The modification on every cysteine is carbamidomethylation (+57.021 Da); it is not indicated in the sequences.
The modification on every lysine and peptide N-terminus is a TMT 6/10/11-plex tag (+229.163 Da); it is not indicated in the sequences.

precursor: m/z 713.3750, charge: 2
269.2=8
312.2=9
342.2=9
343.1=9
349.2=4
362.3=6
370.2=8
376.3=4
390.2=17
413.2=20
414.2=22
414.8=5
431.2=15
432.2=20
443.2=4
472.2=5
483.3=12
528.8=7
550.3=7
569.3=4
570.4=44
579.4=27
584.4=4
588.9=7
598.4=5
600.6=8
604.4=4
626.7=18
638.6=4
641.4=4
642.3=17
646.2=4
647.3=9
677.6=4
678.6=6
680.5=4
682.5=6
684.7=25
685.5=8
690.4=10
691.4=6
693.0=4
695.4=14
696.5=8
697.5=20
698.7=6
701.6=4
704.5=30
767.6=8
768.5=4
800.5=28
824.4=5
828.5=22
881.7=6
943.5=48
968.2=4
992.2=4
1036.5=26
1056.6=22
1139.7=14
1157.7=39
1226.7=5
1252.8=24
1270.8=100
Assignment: CPPLMDITLH
Reliability: 0.99
Modifications: only the fixed ones; Matched intensity: 51%; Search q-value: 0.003; Source protein: Integrator complex subunit 2 (INTS2, Q9H0H0); Residues: 870-879; Species: Homo sapiens; Measured neutral mass: 1424.735 Da; Residues whose order the peaks leave open: none
Peak assignments: b9 at 1270.8, b6 at 943.5, b8 at 1157.7, prec-H2O^2 at 704.5, a5 at 800.5, y9 at 1036.5, b9-H2O at 1252.8, b5 at 828.5, b7 at 1056.6, b4 at 697.5, b1 at 390.2, b8-H2O at 1139.7, y4 at 483.3, y2 at 269.2, y3 at 370.2, a1 at 362.3, y7-H2O at 824.4, y5 at 598.4, b3 at 584.4, b4-NH3 at 680.5

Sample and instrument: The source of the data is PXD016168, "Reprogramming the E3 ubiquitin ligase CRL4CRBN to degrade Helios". The sample comes from Homo sapiens. Sample details: run type: fraction series; strain: Jurkat; material: cells; health: T-cell acute lymphoblastic leukemia cell line; time: 4 hours; tmt channels: vehicle (DMSO) x3, ALV1 1 µM, ALV2 1 µM; fraction: 17. Digestion enzyme: trypsin. These are CID spectra acquired on Orbitrap Fusion Lumos. Fragments were measured at unit resolution, so match them within 0.5 m/z.